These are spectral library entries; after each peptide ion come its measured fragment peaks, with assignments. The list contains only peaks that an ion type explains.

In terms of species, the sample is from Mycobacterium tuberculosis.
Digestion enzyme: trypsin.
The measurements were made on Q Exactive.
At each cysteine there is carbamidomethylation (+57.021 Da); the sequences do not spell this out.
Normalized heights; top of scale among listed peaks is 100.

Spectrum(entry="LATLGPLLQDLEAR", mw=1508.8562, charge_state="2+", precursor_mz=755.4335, peaks=[(101.072, 22, "immonium Q"), (102.055, 16, "immonium E"), (157.134, 24, "a2+"), (175.118, 49, "y1+"), (185.129, 43, "b2+"), (246.158, 19, "y2+"), (268.167, 59, "b3-H2O+"), (286.174, 28, "b3+"), (438.277, 23, "b5-H2O+"), (731.374, 27, "y6+"), (844.456, 18, "y7+"), (1054.581, 65, "y9+"), (1111.604, 100, "y10+")])
ID confidence: 0.99

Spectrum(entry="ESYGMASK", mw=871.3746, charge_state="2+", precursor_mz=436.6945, peaks=[(147.113, 43, "y1+"), (189.088, 31, "a2+"), (234.145, 47, "y2+"), (305.178, 41, "y3+"), (419.157, 47, "b4-H2O+"), (493.247, 100, "y5+"), (656.306, 33, "y6+")])
ID confidence: 0.99

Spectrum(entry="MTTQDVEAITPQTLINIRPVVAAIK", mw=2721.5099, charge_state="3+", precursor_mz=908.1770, peaks=[(101.072, 35, "immonium Q"), (129.102, 38, "y1-H2O+"), (130.086, 58, "y1-NH3+"), (147.113, 100, "y1+"), (205.100, 43, "a2+"), (215.084, 65, "b2-H2O+"), (233.094, 80, "b2+"), (260.199, 54, "y2+"), (309.154, 33, "TPQ-H2O internal"), (316.133, 85, "b3-H2O+"), (327.167, 61, "TPQ internal"), (331.232, 32, "y3+"), (343.162, 35, "QDV internal"), (344.147, 37, "DVE internal"), (402.272, 36, "y4+"), (501.342, 33, "y5+"), (577.232, 80, "b5+"), (853.565, 36, "y8+"), (959.597, 49, "y18++"), (1080.674, 79, "y10+"), (1193.761, 61, "y11+"), (1306.863, 37, "y12+"), (1407.925, 47, "y13+")])
ID confidence: 0.99

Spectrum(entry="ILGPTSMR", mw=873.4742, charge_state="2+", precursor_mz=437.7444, peaks=[(175.121, 22, "y1+"), (199.181, 63, "a2+"), (227.177, 22, "b2+"), (393.195, 13, "y3+"), (648.310, 100, "y6+"), (761.402, 20, "y7+")])
ID confidence: 0.99